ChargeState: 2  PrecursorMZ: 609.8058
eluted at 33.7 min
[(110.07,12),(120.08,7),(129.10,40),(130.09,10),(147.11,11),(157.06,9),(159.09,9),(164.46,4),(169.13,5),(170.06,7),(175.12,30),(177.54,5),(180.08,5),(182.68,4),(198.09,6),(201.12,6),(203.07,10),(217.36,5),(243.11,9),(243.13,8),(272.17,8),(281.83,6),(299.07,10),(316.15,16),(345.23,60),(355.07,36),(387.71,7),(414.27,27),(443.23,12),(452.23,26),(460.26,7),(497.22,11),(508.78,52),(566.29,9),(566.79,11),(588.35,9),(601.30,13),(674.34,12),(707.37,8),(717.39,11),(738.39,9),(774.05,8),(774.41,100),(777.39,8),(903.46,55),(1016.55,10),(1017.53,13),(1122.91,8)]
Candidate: SDIEGEKDGIR
Confidence in the match: 99%
PTMs: none | Elemental formula: C49H83N15O21 | From protein: Hexokinase-2 (HK2, P52789) | Protein positions: 340-350 | Taxon: Homo sapiens | Precursor neutral mass: 1217.597 Da
Fragment assignments: y(1) at 175.12, b(2) at 203.07, internal-IE at 243.13, b(3) at 316.15, y(3) at 345.23, y(7)²⁺ at 387.71, y(4)-NH3 at 443.23, y(8)²⁺ at 452.23, y(4) at 460.26, y(9)²⁺ at 508.78, y(10)²⁺ at 566.29, y(10)²⁺ M+1 at 566.79, y(5) at 588.35, precursor-NH3²⁺ at 601.30, y(6) at 717.39, y(7) at 774.41, y(8) at 903.46, y(9) at 1016.55

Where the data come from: Organism: Homo sapiens. Fragmentation method: HCD.